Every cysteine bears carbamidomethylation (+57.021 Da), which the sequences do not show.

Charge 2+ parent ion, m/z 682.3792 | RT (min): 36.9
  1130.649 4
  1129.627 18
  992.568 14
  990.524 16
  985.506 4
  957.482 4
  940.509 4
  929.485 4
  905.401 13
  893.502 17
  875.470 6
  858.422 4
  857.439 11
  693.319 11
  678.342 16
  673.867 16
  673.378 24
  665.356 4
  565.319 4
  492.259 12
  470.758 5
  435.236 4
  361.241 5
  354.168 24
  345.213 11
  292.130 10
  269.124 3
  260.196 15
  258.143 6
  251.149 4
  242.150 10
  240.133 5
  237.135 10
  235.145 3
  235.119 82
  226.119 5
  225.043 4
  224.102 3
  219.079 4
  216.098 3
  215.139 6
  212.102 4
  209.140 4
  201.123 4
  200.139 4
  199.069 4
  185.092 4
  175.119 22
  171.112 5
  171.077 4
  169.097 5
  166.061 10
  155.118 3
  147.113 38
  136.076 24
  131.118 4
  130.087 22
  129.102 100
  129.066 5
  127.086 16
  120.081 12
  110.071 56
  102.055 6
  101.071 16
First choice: HPHVFSGLQTLK (99%)
Monoisotopic mass: 1362.7408 Da | Precursor error: +2.2 ppm | Matched intensity: 67% | Bond coverage: 6 of 11 | Taxon: Dreissena polymorpha | Measured neutral mass: 1362.744 Da | Order not shown by the fragments: H1-P2, F5-Q9
Fragment annotation:
* 101.071 = imm(Q)
* 110.071 = imm(H)
* 120.081 = imm(F)
* 129.102 = y1-H2O
* 130.087 = y1-NH3
* 147.113 = y1
* 171.112 = internal GL
* 209.140 = internal HV-CO
* 215.139 = internal TL
* 235.119 = b2
* 237.135 = internal HV
* 240.133 = internal SGL-H2O
* 242.150 = internal LQ
* 258.143 = internal SGL
* 260.196 = y2
* 292.130 = internal FSG
* 354.168 = b3-H2O
* 361.241 = y3
* 565.319 = y10^2
* 673.378 = p-H2O^2
* 673.867 = p-NH3^2
* 857.439 = b8-H2O
* 893.502 = y8
* 985.506 = b9-H2O
* 992.568 = y9
* 1129.627 = y10

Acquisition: Taxonomy: Dreissena polymorpha. Peptides were produced with trypsin as the protease. Mass spectrometer: Q Exactive.